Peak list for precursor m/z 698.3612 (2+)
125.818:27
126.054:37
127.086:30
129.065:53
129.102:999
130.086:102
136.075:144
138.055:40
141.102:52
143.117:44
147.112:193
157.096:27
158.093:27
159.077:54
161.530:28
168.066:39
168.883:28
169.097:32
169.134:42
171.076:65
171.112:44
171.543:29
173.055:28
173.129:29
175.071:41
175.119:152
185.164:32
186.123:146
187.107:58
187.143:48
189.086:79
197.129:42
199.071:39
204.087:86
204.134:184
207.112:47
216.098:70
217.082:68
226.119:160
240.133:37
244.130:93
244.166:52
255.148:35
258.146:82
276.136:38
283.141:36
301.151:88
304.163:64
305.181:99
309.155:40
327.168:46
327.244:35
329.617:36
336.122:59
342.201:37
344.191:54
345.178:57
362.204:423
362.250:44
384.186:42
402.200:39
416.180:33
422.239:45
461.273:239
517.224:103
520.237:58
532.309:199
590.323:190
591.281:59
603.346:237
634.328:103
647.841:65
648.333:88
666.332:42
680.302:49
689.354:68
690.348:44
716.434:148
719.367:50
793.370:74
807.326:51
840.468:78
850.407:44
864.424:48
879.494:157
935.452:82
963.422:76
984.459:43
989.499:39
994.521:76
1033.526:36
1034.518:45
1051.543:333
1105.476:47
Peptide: TDKGN[Deamidated]YLAAVGTGK [high, 99%]
Modifications: deamidation on N5 | Chemical formula: C60H98N16O22 | Calculated monoisotopic mass: 1394.7042 Da | Cleavages seen: 13 of 13 | Residues the ladder does not order: none
Assignments: 129.102: y1-18, 130.086: y1-17, 136.075: Y immonium, 143.117: AV-28 internal, 147.112: y1, 157.096: VG internal, 159.077: GT internal, 171.112: AV internal, 173.055: GN[Deamidated] internal, 186.123: y2-18, 187.107: y2-17, 189.086: a2, 199.071: b2-18, 204.134: y2, 216.098: GTG internal, 217.082: b2, 240.133: VGT-18 internal, 244.130: DK internal, 258.146: VGT internal, 301.151: DKG internal, 305.181: y3, 327.168: b3-18, 336.122: GN[Deamidated]Y internal, 344.191: y4-18, 345.178: b3, 362.204: y4, 384.186: b4-18, 402.200: b4, 416.180: DKGN[Deamidated] internal, 461.273: y5, 517.224: b5, 532.309: y6, 590.323: y12(2+), 603.346: y7, 647.841: y13(2+), 689.354: precursor-18(2+), 716.434: y8, 793.370: b7, 879.494: y9, 935.452: b9, 994.521: y10, 1033.526: y11-18, 1034.518: b10, 1051.543: y11

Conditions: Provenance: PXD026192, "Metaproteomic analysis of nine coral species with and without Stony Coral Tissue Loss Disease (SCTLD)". Metaproteomic survey of the coral holobiont in nine reef-building coral species sampled as apparently healthy colonies or colonies with Stony Coral Tissue Loss Disease (SCTLD), to find molecular traits of disease progression shared across species. The runs here cover six species. Conditions of this sample: organism: Dichocoenia stokesii; material: coral nubbin (tissue with skeleton). The peptides come from proteins digested with trypsin. Acquisition was done on Orbitrap Fusion Lumos.